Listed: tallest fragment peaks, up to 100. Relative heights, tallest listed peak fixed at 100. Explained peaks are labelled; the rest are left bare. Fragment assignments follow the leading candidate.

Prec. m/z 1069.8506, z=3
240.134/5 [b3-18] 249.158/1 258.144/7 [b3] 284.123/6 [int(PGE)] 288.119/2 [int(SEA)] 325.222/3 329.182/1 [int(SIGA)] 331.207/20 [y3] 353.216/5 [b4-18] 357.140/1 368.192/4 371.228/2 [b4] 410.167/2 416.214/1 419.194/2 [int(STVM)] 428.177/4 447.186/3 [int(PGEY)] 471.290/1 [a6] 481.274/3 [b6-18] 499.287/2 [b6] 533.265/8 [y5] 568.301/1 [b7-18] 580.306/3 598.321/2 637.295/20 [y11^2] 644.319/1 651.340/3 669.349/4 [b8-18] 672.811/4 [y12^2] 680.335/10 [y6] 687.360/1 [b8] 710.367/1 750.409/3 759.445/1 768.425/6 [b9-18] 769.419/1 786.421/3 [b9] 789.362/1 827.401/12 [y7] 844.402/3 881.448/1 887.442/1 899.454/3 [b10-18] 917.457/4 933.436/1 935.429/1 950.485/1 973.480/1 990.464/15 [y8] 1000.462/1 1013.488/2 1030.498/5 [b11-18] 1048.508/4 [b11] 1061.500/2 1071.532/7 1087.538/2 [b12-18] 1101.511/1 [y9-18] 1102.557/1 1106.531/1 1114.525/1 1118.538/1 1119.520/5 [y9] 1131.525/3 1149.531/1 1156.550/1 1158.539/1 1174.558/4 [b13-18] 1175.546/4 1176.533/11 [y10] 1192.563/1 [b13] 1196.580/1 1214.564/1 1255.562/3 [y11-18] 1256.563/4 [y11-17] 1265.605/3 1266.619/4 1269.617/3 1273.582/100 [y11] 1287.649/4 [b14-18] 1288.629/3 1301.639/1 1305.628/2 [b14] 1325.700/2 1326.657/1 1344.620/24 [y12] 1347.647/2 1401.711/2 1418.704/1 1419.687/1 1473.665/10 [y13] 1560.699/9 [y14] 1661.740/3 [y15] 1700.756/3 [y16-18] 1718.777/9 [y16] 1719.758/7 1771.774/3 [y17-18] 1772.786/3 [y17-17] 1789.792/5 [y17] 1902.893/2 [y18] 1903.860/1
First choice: GLSIGASTVMMGSLLAGTSEAPGEYFFSDGVR
Probability correct: 99%
PTMs: none
Molecular formula: C140H219N35O47S2
Calculated mass: 3206.5264 Da
Share of listed intensity explained: 77%
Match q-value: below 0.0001
Measured neutral mass: 3206.530 Da
Order not shown by the fragments: G1-S3, G5-A6, S7-T8, G12-S13, S28-D29, G30-R32

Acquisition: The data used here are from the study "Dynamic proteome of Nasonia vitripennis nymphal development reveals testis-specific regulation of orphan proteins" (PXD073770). This one is from Nasonia vitripennis. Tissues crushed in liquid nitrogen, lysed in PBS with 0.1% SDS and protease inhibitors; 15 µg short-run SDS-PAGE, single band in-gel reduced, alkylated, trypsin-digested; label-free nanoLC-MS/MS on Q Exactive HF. Protein cleavage by trypsin. The mass spectrometer was Q Exactive HF.